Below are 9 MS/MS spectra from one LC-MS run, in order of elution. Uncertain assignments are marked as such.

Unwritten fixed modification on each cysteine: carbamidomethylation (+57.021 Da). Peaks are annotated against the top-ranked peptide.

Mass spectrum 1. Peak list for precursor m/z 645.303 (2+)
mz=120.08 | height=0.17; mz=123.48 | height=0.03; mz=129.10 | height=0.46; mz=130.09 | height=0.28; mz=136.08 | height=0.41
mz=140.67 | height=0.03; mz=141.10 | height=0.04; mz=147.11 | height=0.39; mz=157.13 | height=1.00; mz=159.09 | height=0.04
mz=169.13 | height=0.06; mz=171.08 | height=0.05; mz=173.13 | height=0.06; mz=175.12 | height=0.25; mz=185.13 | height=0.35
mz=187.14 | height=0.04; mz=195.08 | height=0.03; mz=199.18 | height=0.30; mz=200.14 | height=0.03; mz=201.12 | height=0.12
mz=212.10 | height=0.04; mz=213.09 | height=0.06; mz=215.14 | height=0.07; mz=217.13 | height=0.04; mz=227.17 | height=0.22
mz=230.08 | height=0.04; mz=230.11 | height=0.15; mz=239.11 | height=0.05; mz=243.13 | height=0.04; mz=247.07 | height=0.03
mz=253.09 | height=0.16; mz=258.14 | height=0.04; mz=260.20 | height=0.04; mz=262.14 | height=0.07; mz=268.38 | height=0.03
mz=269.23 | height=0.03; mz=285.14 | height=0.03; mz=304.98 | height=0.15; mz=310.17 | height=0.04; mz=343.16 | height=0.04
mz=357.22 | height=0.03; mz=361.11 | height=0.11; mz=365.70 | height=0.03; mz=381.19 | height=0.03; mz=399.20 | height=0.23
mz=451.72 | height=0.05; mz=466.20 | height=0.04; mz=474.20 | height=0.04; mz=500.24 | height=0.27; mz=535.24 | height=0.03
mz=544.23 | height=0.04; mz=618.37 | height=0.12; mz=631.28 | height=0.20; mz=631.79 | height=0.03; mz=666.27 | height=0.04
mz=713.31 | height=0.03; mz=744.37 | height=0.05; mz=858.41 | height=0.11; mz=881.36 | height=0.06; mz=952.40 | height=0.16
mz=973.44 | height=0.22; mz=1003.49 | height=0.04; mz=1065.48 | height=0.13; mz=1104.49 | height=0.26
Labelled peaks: {"y1 +K": 147.11, "y2 +D": 262.14, "y3 +H": 399.20, "y4 +T": 500.24, "y5 +M": 631.28, "y6 +L": 744.37, "y7 +N": 858.41, "y8 +D": 973.44, "y9 +M": 1104.49, "b2 +AI": 185.13, "y1-18": 129.10, "y1-17": 130.09, "y3-18": 381.19, "y9-17(2+)": 544.23, "a2": 157.13, "int. DN": 230.08, "int. TH": 239.11, "int. MD": 247.07, "int. HD": 253.09, "int. DNL": 343.16, "int. IMDN": 474.20}
Sequence: AIMDNLMTHDK selected as M+1 (99%)
Modifications: none
Calculated mass: 1287.5951 Da

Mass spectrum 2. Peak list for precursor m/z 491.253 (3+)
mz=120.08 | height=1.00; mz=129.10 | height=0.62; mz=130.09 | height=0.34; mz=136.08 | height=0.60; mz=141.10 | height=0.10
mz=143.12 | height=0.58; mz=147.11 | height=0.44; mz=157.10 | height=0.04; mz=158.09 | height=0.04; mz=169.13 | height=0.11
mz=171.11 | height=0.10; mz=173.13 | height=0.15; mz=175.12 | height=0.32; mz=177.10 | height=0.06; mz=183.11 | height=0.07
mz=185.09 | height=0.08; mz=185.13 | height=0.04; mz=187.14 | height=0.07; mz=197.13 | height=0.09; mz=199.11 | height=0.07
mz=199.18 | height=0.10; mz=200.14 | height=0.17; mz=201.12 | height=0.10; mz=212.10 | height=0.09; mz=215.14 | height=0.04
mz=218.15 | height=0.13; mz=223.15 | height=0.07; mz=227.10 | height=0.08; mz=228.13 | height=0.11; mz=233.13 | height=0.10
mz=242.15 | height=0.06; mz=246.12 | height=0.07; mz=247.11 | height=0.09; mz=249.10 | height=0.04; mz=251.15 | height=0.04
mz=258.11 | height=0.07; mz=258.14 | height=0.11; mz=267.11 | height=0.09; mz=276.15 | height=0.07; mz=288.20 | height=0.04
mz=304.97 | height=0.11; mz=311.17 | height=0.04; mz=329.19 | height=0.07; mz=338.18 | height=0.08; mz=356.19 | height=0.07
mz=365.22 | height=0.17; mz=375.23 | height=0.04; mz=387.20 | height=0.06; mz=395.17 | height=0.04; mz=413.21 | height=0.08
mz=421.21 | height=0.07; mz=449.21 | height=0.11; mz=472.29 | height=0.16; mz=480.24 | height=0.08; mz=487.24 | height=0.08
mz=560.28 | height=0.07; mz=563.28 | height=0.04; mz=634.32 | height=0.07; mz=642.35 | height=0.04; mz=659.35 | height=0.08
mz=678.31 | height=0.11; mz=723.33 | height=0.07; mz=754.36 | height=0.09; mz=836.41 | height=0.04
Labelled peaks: {"y1 +K": 147.11, "y2 +A": 218.15, "y3 +F": 365.22, "y3(2+)": 183.11, "y4 +N(deam)": 480.24, "y6 +NE": 723.33, "y7 +I": 836.41, "y8(2+) +H": 487.24, "b2 +GL": 171.11, "y1-18": 129.10, "y1-17": 130.09, "y2-18": 200.14, "y2-17": 201.12, "a2": 143.12, "int. TVH": 338.18, "immonium F": 120.08}
Sequence: GLQTVHINEN(deam)FAK (95%)
Modifications: deamidation on N10
Calculated mass: 1470.7467 Da

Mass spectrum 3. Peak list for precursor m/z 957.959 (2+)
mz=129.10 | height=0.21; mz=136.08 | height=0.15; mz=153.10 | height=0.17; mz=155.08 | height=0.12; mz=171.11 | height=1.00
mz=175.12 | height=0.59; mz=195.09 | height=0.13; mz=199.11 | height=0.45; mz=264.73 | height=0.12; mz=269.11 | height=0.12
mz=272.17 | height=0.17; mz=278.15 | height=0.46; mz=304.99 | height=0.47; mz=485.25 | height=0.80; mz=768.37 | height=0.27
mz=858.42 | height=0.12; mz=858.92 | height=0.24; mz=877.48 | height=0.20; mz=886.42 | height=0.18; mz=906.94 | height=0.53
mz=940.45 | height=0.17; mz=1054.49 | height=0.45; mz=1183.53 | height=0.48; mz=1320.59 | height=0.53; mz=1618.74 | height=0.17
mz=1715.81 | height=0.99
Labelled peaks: {"y1 +R": 175.12, "y3 +YF": 485.25, "y6 +PAD": 768.37, "y8 +TA": 940.45, "y9 +N": 1054.49, "y10 +E": 1183.53, "y11 +H": 1320.59, "y14 +GLQ": 1618.74, "y15 +P": 1715.81, "y15(2+)": 858.42, "y16(2+) +P": 906.94, "b2 +TP": 199.11, "b3-18": 278.15, "a2": 171.11, "int. PG": 155.08, "immonium Y": 136.08, "y15(2+) M+1": 858.92}
Sequence: TPPGLQHENTAPADYFR selected as M+1 (99%)
Modifications: none
Calculated mass: 1912.9068 Da

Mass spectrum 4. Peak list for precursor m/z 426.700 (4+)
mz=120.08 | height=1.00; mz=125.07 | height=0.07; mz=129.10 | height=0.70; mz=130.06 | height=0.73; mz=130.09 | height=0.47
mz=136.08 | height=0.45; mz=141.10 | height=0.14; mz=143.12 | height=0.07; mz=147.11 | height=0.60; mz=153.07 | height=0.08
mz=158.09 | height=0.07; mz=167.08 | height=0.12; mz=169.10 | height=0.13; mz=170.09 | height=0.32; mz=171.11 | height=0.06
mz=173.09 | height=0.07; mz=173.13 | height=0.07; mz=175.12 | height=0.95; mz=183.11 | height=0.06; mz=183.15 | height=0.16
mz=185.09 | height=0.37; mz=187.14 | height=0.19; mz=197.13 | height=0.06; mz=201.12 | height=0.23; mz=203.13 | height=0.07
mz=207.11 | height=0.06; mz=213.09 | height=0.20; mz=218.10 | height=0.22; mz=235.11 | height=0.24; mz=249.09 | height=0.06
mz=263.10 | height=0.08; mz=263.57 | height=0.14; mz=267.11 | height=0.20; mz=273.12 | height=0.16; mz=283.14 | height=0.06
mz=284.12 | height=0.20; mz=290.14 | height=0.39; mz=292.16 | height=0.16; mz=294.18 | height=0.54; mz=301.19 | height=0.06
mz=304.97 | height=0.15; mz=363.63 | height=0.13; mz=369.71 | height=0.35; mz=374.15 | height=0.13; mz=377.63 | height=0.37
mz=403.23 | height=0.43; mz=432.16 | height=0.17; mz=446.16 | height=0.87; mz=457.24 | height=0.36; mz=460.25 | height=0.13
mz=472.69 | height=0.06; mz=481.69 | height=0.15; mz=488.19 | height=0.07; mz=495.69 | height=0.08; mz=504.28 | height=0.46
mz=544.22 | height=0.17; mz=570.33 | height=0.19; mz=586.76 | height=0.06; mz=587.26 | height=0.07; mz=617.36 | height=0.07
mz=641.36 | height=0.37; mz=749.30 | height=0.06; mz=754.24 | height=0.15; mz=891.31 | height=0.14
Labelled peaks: {"y1 +R": 175.12, "y2 +D": 290.14, "y3 +L": 403.23, "y4 +T": 504.28, "y5 +L": 617.36, "b3 +NMQ": 374.15, "b4 +N": 488.19, "b5 +V": 587.26, "b6 +E(ca)": 754.24, "b7 +H": 891.31, "b7(2+)": 446.16, "b8(2+) +V": 495.69, "b9(2+) +P": 544.22, "y1-17": 158.09, "y2-17": 273.12, "a2": 218.10}
Sequence: NMQNVEHVPLTLDR plus a calcium ion in place of two protons (+37.947 Da), site not determined (90%)

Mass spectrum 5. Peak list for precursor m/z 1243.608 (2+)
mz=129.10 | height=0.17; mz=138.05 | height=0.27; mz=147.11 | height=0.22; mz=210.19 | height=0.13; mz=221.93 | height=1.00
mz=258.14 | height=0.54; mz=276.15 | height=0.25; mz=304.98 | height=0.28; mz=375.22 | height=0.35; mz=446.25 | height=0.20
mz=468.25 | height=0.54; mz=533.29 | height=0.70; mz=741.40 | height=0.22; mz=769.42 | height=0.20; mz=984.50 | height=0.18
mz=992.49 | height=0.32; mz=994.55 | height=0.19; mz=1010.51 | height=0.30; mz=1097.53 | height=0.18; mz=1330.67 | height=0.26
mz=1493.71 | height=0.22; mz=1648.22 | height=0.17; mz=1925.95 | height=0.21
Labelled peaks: {"y1 +K": 147.11, "y2 +E": 276.15, "y3 +V": 375.22, "y4 +A": 446.25, "y5 +S": 533.29, "y10": 992.49, "b4": 468.25, "b7 +TSI": 769.42, "b9 +SQ": 984.50, "b12 +QAF": 1330.67, "b13 +Y": 1493.71, "y1-18": 129.10, "y2-18": 258.14}
Sequence: RPVDTSISQQAFYSGESVSAVEK selected as M+1 (90%)
Modifications: none
Calculated mass: 2484.2132 Da

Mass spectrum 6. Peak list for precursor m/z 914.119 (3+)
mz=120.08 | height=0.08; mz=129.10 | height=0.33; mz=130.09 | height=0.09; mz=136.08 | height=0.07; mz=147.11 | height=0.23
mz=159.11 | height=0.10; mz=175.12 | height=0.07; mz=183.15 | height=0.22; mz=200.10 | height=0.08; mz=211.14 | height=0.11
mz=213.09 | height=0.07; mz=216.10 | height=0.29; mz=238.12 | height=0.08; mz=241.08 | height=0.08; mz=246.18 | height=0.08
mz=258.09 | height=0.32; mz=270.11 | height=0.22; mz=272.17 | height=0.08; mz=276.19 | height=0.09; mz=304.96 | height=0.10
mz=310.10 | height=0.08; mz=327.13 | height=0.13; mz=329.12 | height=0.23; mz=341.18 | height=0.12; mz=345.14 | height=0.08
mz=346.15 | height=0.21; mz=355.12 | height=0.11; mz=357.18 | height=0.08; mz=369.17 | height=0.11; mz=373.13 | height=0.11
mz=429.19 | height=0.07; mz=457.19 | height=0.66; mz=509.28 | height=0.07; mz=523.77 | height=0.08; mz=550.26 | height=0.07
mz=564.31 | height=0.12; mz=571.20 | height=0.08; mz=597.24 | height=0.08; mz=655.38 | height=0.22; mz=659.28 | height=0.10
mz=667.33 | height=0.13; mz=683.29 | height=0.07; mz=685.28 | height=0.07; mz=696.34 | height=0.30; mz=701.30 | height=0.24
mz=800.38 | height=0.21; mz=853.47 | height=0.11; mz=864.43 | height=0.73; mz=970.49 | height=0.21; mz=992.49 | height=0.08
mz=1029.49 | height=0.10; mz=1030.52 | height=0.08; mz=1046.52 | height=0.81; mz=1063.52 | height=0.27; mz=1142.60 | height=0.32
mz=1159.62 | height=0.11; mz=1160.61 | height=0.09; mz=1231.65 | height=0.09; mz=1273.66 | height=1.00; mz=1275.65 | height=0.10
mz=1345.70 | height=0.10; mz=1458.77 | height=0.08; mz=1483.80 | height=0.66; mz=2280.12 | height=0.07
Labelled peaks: {"y1 +R": 175.12, "y6": 696.34, "y8 +PA": 864.43, "y9 +Q": 992.49, "y10 +A": 1063.52, "y12 +PI": 1273.66, "y14 +PL": 1483.80, "y18(2+)": 970.49, "b2 +SQ": 216.10, "b3 +E": 345.14, "b6 +ENL": 701.30, "b7 +V": 800.38, "b3-18": 327.13, "b5-17": 571.20, "b6-18": 683.29, "int. PL-28": 183.15, "int. AQ": 200.10, "int. PL": 211.14, "int. PC": 258.09, "int. PCA": 329.12, "int. EEN-18": 355.12, "int. ENL": 357.18, "int. EEN": 373.13, "int. PCAQ": 457.19, "int. PCAQPL": 667.33}
Sequence: SQEENLVPCAQPLPIAQPAPHSEAR selected as M+1 (90%)
Modifications: only the fixed ones
Calculated mass: 2738.3446 Da

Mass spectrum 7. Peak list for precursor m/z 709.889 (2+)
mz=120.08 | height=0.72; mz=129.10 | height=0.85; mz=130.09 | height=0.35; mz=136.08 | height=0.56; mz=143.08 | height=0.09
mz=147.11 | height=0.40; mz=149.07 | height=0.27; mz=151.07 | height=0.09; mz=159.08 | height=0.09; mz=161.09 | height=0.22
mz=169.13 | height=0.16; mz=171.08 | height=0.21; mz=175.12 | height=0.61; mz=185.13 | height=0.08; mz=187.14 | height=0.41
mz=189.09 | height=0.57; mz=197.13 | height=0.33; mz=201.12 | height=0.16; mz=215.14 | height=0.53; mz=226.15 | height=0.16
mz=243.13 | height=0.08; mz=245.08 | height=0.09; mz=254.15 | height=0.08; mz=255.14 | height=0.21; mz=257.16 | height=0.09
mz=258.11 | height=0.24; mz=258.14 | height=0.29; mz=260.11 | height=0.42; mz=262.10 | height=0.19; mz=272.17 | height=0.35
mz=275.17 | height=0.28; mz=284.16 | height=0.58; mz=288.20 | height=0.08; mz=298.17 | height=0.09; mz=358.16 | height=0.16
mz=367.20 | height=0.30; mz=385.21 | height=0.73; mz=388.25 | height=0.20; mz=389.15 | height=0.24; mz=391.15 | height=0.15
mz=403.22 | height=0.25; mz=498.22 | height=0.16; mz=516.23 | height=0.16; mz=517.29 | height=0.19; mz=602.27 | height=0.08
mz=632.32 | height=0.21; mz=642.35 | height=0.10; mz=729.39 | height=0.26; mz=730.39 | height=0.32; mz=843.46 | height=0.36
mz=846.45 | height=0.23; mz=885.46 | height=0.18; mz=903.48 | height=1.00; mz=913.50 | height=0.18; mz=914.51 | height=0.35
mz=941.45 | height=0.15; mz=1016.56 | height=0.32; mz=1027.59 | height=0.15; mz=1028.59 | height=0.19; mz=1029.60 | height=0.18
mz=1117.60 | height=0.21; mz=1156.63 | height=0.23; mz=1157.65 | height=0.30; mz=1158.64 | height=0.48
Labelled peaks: {"y1 +K": 147.11, "y2 +Q": 275.17, "y3 +I": 388.25, "y4 +E": 517.29, "y5 +D": 632.32, "y7 +TI": 846.45, "y8 +G": 903.48, "y9 +I": 1016.56, "y10 +T": 1117.60, "b2 +ST": 189.09, "b4 +LT": 403.22, "y1-18": 129.10, "y1-17": 130.09, "y2-18": 257.16, "y2-17": 258.14, "y8-18": 885.46, "b2-18": 171.08, "b3-18": 284.16, "b4-18": 385.21, "a2": 161.09, "int. IDE": 358.16}
Sequence: STLTIGTIDEIQK (99%)
Modifications: none
Calculated mass: 1417.7664 Da

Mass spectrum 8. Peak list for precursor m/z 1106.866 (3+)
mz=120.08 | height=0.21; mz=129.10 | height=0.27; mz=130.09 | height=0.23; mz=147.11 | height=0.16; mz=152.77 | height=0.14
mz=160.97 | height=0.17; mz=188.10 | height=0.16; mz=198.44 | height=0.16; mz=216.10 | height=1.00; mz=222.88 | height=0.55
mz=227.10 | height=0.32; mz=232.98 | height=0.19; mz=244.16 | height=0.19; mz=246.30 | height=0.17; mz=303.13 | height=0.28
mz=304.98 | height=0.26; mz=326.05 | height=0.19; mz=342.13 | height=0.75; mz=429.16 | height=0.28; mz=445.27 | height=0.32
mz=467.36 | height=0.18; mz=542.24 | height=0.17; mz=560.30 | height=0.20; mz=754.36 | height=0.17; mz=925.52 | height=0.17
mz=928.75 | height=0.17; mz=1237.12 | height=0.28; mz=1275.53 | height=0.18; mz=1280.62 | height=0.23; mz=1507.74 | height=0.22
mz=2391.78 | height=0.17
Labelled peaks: {"y1 +K": 147.11, "y4 +NLA": 445.27, "y5 +D": 560.30, "y23(2+)": 1237.12, "y24(2+) +S": 1280.62, "y28(2+)": 1507.74, "b2 +SQ": 216.10, "b3 +S": 303.13, "y1-18": 129.10, "y1-17": 130.09, "a2": 188.10, "int. PE": 227.10, "int. PED": 342.13, "int. SPED": 429.16, "int. PEDLS": 542.24, "immonium F": 120.08}
Sequence: SQSPEDLSGVQEVFQTSGHNKDSVTVDNLAK selected as M+2 (60%)

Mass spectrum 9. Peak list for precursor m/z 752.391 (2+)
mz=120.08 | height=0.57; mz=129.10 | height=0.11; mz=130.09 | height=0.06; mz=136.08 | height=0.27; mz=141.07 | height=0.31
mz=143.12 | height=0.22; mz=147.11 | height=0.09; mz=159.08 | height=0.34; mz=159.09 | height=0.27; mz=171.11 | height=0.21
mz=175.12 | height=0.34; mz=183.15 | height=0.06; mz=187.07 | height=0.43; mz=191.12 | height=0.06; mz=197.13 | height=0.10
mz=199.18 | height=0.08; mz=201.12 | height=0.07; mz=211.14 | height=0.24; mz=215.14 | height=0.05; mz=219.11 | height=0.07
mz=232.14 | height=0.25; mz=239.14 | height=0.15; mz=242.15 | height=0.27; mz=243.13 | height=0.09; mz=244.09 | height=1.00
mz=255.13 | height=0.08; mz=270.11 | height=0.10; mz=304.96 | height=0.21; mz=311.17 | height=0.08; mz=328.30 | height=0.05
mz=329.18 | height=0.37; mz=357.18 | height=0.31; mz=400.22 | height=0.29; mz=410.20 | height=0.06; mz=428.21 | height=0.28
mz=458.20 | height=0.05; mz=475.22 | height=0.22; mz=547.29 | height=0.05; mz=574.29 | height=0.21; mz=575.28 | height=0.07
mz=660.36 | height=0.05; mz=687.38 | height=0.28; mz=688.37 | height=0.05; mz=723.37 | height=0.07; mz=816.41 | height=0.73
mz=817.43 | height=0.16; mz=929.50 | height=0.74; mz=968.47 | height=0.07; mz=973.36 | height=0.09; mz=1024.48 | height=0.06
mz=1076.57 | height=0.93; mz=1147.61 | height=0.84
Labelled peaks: {"y1 +R": 175.12, "y2 +G": 232.14, "y4 +NE": 475.22, "y5 +V": 574.29, "y6 +L": 687.38, "y7 +E": 816.41, "y8 +I": 929.50, "y9 +F": 1076.57, "y10 +A": 1147.61, "b2 +N(deam)A": 187.07, "b3 +G": 244.09, "b4 +L": 357.18, "b5 +A": 428.21, "b6 +F": 575.28, "b7 +I": 688.37, "y4-17": 458.20, "b5-18": 410.20, "a2": 159.08, "a4": 329.18, "a5": 400.22, "a6": 547.29, "int. GL-28": 143.12, "int. GL": 171.11, "int. AF-28": 191.12, "int. IE-28": 215.14, "int. AF": 219.11, "int. AGL": 242.15, "int. IE": 243.13, "immonium F": 120.08}
Sequence: N(deam)AGLAFIELVNEGR (98%)
Modifications: deamidation on N1
Calculated mass: 1502.7729 Da

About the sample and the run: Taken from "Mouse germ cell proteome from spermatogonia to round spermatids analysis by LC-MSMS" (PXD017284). Organism of origin: Mus musculus. Conditions of this sample: material: male germ cells; fraction: fraction 2. The proteins were cleaved with trypsin. Setup: Q Exactive HF, HCD.